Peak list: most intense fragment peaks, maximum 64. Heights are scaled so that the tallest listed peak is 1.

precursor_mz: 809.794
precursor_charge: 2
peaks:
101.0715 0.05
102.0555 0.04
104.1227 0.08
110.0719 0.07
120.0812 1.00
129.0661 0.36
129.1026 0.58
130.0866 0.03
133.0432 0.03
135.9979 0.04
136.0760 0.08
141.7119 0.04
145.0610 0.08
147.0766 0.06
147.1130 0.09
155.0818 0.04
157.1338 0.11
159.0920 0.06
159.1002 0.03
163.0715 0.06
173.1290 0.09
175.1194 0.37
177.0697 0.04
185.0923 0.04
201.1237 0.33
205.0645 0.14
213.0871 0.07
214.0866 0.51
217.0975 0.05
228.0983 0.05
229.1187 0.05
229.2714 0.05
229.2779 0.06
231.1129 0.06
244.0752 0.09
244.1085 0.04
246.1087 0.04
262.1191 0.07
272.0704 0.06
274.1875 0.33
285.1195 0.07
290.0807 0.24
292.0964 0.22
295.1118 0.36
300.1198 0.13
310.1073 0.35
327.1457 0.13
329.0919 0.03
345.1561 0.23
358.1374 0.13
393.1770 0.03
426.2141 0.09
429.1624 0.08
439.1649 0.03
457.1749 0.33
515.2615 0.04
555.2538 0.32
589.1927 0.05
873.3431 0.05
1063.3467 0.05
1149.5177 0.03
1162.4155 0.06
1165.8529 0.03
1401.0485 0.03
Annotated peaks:
y2: 163.0715
y3: 310.1073
y4: 457.1749
b2: 290.0807
b5: 589.1927
b10: 1063.3467
b11: 1162.4155
y2-H2O: 145.0610
y3-CH4SO: 246.1087
y3-H2O: 292.0964
y4-CH4SO: 393.1770
y4-H2O: 439.1649
b2-H2O: 272.0704
a1: 102.0555
int PSD: 300.1198
int PSDE: 429.1624
imm. F: 120.0812
imm. C(cam): 133.0432
Possible identities:
* EC(cam)PSDEC(cam)GAGVFM(ox)GS [fairly confident]
PTMs: carbamidomethylation on C2, carbamidomethylation on C7 and oxidation on M13
Chemical formula: C63H95N17O27S3
Matched intensity: 34%
Bonds covered: 6 of 14
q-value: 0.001
Protein match: Ubiquitin-ribosomal protein eS31 fusion protein (Rps27a, P62983)
Residues: 120-134
Observed mass: 1617.573 Da
Termini: one end was not made by the enzyme

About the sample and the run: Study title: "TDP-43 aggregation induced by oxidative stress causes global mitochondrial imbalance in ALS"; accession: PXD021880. The biological material was derived from Mus musculus. Proteins were subjected to digestion with trypsin. Data acquired on Q Exactive HF. Multiply charged fragments may be listed at their singly charged m/z, since the data were charge-deconvoluted.